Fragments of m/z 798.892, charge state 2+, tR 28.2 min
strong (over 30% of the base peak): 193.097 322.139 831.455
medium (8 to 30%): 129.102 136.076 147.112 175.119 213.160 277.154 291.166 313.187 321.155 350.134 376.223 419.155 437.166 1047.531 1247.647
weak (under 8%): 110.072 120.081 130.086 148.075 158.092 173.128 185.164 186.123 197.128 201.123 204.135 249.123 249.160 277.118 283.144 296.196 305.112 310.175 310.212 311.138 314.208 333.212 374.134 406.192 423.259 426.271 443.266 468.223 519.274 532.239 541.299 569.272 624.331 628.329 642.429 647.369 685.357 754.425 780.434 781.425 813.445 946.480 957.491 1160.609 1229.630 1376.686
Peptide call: (+57.02)-YESLTDPSKLDSGK (85%)
Calculated mass: 1595.7679 Da | Explained intensity: 66% | Cleavages seen: 12 of 13 | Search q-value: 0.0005
Fragment ions:
y1-H2O: 129.102
y1-NH3: 130.086
immonium Y: 136.076
y1: 147.112
int. SL-CO: 173.128
y2-H2O: 186.123
a1: 193.097
int. SL: 201.123
y2: 204.135
y3: 291.166
int. PSK: 313.187
a2: 322.139
b2: 350.134
y4: 406.192
b3-H2O: 419.155
int. PSKL: 426.271
b3: 437.166
y5: 519.274
b4-H2O: 532.239
int. PSKLD: 541.299
y12(2+): 624.331
int. PSKLDS: 628.329
y6: 647.369
y8-H2O: 813.445
y8: 831.455
y9: 946.480
y10: 1047.531
y11: 1160.609
y12-H2O: 1229.630
y12: 1247.647
y13: 1376.686

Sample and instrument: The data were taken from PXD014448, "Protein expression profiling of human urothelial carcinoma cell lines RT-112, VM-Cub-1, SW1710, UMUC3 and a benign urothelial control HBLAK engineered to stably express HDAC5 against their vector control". The biological source of the sample is Homo sapiens. Sample details: strain: UM-UC-3; material: cultured cells; genotype: empty vector control; health: urothelial carcinoma; medium: DMEM GlutaMAX with 10% fetal calf serum. The peptides result from digestion with trypsin. Instrument used: Q Exactive. Fragmentation used: HCD.